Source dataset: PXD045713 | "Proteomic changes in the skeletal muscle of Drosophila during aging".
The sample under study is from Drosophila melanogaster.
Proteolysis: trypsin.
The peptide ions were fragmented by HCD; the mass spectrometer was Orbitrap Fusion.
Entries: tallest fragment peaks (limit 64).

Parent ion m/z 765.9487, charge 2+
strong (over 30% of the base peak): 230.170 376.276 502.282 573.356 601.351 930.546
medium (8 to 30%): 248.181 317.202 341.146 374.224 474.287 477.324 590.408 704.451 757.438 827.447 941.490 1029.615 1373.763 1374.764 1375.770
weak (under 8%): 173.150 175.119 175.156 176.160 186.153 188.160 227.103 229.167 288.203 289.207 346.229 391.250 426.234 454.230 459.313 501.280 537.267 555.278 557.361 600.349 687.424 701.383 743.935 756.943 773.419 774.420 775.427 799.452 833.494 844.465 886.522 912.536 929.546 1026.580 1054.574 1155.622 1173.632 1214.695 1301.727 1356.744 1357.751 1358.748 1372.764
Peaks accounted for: y1 +K[TMT6plex] (376.276) | y2 +T (477.324) | y3 +L (590.408) | y4 +N (704.451) | y5 +E (833.494) | y6 +P (930.546) | y7 +V (1029.615) | y9 +GQ (1214.695) | b1 +[TMT6plex]-S (317.202) | b2 +G (374.224) | b3 +Q (502.282) | b4 +V (601.351) | b6 +PE (827.447) | b7 +N (941.490) | b8 +L (1054.574) | b9 +T (1155.622) | y2-H2O (459.313) | y4-NH3 (687.424) | y6-H2O (912.536) | a1 (289.207) | a2 (346.229) | a3 (474.287) | a4 (573.356) | a6 (799.452) | a8 (1026.580) | p-H2O(2+) (756.943) | p-NH3(2+) (757.438) | int PE (227.103) | int PEN (341.146) | int QVPE (454.230) | int PENLT (555.278) | intact tag (230.170)
Match: [TMT6plex]-SGQVPENLTK[TMT6plex]
ID confidence: 0.99
Close rivals: none
Molecular formula: C61[13C]8H117N15[15N]2O21; Theoretical neutral mass: 1529.8819 Da; Precursor error: +0.6 ppm; Explained intensity: 81%; Bonds covered: 9 of 9; From protein: Large ribosomal subunit protein mL46 (mRpL46, Q9W086); Precursor neutral mass: 1529.883 Da; Order not fixed by the main ion series: none